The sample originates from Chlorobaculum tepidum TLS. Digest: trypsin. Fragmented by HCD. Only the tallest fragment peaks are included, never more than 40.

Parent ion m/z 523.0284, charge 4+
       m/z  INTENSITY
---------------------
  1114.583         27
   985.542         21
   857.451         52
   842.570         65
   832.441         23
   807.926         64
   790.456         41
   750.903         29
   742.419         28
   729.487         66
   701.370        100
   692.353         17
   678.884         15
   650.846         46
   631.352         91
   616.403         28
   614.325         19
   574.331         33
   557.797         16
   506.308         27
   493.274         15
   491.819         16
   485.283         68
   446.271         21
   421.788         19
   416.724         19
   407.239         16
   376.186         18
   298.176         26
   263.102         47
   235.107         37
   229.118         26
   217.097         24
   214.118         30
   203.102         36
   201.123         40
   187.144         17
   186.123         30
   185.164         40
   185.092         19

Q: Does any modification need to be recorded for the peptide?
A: No.

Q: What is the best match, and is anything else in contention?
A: FDLVNVTSVEKDKEPNVR (prob. 0.99)

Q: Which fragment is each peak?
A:
| m/z | ion |
|---|---|
| 485.283 | y4 |
| 614.325 | y5 |
| 742.419 | y6 |
| 857.451 | y7 |
| 985.542 | y8 |
| 493.274 | y8(2+) |
| 1114.583 | y9 |
| 557.797 | y9(2+) |
| 650.846 | y11(2+) |
| 701.370 | y12(2+) |
| 750.903 | y13(2+) |
| 807.926 | y14(2+) |
| 263.102 | b2 |
| 376.186 | b3 |
| 235.107 | a2 |
| 186.123 | int(VN-CO) |
| 201.123 | int(VT) |
| 214.118 | int(VN) |
| 229.118 | int(DL) |

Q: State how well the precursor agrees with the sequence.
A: Against the calculated m/z of 523.0286, the error is -0.3 ppm.

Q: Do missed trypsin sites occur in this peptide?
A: 2 in total, after K11 and K13.

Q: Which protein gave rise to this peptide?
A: DUF3467 domain-containing protein (CT0924, Q8KDX0), residues 37 to 54.